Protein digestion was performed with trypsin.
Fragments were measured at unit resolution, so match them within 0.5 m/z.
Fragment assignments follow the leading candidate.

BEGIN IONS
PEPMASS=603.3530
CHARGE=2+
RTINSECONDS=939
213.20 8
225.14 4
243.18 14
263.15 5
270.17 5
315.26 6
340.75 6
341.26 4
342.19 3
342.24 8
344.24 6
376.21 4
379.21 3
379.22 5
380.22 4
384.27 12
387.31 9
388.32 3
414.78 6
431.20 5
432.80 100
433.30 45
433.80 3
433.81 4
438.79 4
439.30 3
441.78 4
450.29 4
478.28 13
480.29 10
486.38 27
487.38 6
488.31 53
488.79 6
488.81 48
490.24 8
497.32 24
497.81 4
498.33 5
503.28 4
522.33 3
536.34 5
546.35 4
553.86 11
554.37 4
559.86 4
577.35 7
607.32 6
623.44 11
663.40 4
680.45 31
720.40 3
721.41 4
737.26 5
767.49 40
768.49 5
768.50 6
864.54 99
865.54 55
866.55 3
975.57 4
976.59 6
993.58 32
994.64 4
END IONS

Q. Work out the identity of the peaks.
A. 432.80 y8++; 864.54 y8+; 865.54 y8+ M+1; 488.31 y9-H2O++; 767.49 y7+; 993.58 y9+; 680.45 y6+; 486.38 y4+; 497.32 y9++; 384.27 y7++; 553.86 y10++; 623.44 y5+; 387.31 y3+; 213.20 b2+; 342.24 b3+; 487.38 y4+ M+1; 340.75 y6++; 976.59 y9-NH3+; 768.49 y7+ M+1; 663.40 y6-NH3+; 975.57 y9-H2O+; 994.64 y9+ M+1; 439.30 b4+; 720.40 b7+; 388.32 y3+ M+1

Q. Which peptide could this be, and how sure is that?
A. {"VLEPSGHVVLR": "99%"}